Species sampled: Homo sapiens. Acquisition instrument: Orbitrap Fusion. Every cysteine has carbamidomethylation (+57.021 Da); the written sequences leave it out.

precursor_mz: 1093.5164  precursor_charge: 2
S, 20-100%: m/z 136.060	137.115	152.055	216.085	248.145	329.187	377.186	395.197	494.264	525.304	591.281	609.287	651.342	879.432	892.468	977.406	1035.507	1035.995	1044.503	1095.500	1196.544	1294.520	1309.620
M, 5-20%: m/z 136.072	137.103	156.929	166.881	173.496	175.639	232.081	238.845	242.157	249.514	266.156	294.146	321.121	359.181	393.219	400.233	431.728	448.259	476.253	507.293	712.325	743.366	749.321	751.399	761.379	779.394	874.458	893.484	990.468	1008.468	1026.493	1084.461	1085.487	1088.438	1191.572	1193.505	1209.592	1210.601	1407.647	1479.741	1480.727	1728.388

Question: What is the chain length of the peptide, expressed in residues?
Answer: Residues: 20.

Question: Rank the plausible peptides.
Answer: EK(+8)EVDGLLTSEPMGS(ph)PVSSK(+8) - confident

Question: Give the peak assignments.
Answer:
y2+: 242.16
y3+: 329.19
y5+: 525.30
y7+: 749.32
y9+: 977.41
y12+: 1294.52
b2+: 266.16
b3+: 395.20
b4+: 494.26
b5+: 609.29
b7+: 779.39
b8+: 892.47
b11+: 1209.59
y1-H2O+: 137.12
y5-H2O+: 507.29
y7-H3PO4+: 651.34
y9-H3PO4+: 879.43
y10-H3PO4+: 1008.47
y10-H2O+: 1088.44
y11-H3PO4+: 1095.50
y12-H3PO4+: 1196.54
y13-H3PO4+: 1309.62
y15-H3PO4+: 1479.74
b2-H2O+: 248.15
b3-H2O+: 377.19
b4-H2O+: 476.25
b5-H2O+: 591.28
b7-H2O+: 761.38
b8-H2O+: 874.46
b11-H2O+: 1191.57
a7+: 751.40
precursor-H3PO4++: 1044.50
b8+ M+1: 893.48
b11+ M+1: 1210.60
y15-H3PO4+ M+1: 1480.73

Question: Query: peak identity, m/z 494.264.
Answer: It is b4+ at m/z 494.264: the first 4 residues (EKEV), charge 1+.

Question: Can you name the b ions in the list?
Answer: b2, b3, b4, b5, b7, b8 and b11.

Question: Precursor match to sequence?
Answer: Theory gives m/z 1093.5171; the error is then -0.6 ppm.

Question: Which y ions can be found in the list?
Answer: y2, y3, y5, y7, y9 and y12.